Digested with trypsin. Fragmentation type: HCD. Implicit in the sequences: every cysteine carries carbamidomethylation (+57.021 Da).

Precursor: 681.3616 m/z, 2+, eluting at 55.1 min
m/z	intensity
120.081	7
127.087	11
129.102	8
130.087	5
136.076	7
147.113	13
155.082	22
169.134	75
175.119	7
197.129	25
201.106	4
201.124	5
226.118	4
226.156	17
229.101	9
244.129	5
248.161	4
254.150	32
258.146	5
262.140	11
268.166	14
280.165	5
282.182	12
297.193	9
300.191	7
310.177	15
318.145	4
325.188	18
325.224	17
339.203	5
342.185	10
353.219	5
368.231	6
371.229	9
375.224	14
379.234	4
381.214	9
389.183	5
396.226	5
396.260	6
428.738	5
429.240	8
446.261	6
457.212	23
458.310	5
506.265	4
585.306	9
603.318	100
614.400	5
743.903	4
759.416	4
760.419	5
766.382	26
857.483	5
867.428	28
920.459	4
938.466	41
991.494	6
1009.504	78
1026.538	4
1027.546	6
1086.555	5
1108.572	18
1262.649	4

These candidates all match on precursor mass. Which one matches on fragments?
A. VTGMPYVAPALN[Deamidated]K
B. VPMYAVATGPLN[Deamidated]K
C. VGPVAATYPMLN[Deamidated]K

VGPVAATYPMLN[Deamidated]K (C). Number of matched b and y ions: 8 for A, 5 for B and 13 for C.

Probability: 99%
Interpreted peaks:
147.113  y1 +K
262.140  y2 +N[Deamidated]
375.224  y3 +L
506.265  y4 +M
603.318  y5 +P
766.382  y6 +Y
867.428  y7 +T
938.466  y8 +A
1009.504  y9 +A
1108.572  y10 +V
1262.649  y12 +GP
254.150  b3 +VGP
353.219  b4 +V
130.087  y1-NH3
244.129  y2-H2O
920.459  y8-H2O
991.494  y9-H2O
129.102  a2
226.156  a3
325.224  a4
127.087  int GP-CO
155.082  int GP
169.134  int PV-CO
197.129  int PV
201.106  int PM-CO
229.101  int PM
268.166  int PVA
325.188  int GPVA
339.203  int PVAA
342.185  int PML
457.212  int PMLN[Deamidated]
136.076  immonium Y